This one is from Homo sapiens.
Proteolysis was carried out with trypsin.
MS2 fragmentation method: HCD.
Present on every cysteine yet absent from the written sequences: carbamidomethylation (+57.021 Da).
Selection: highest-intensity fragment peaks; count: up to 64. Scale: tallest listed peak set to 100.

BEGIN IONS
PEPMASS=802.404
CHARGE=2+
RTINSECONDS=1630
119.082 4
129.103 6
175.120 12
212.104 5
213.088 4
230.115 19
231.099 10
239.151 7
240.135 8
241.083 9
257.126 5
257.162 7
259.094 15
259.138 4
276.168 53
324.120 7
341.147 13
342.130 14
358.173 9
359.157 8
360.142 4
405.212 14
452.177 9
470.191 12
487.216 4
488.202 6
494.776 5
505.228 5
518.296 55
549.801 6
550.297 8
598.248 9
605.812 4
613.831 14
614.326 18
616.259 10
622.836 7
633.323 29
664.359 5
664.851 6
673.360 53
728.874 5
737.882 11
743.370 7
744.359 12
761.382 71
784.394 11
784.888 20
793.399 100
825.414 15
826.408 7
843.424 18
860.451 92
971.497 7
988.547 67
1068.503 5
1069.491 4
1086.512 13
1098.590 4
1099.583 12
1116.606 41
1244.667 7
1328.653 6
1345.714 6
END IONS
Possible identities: {"EETQQKVQDLETR": "99%"}
Formula: C65H110N20O27
Calculated mass: 1602.7849 Da
Share of listed intensity explained: 90%
Backbone bonds with an ion: 12 of 12
Order taken from the database: none
Marked peaks: y1 (175.120), internal-TQ-H2O (212.104), internal-TQ (230.115), a2 (231.099), b2-H2O (241.083), internal-QQ (257.126), internal-QK (257.162), b2 (259.094), y2-NH3 (259.138), y2 (276.168), internal-ETQ-H2O (341.147), b3-H2O (342.130), internal-TQQ (358.173), internal-ETQ (359.157), b3 (360.142), y3 (405.212), b4-H2O (470.191), internal-ETQQ (487.216), b4 (488.202), y8(2+) (494.776), y4 (518.296), y9-H2O(2+) (549.801), y9-NH3(2+) (550.297), b5-H2O (598.248), y10-H2O(2+) (613.831), y10-NH3(2+) (614.326), b5 (616.259), y10(2+) (622.836), y5 (633.323), y11-H2O(2+) (664.359), y11-NH3(2+) (664.851), y11(2+) (673.360), y12-H2O(2+) (728.874), y12(2+) (737.882), y6-H2O (743.370), b6 (744.359), y6 (761.382), p-H2O(2+) (793.399), b7-H2O (825.414), b7 (843.424), y7 (860.451), y8 (988.547), b9-H2O (1068.503), b9-NH3 (1069.491), b9 (1086.512), y9-H2O (1098.590), y9-NH3 (1099.583), y9 (1116.606), y10 (1244.667), y11 (1345.714)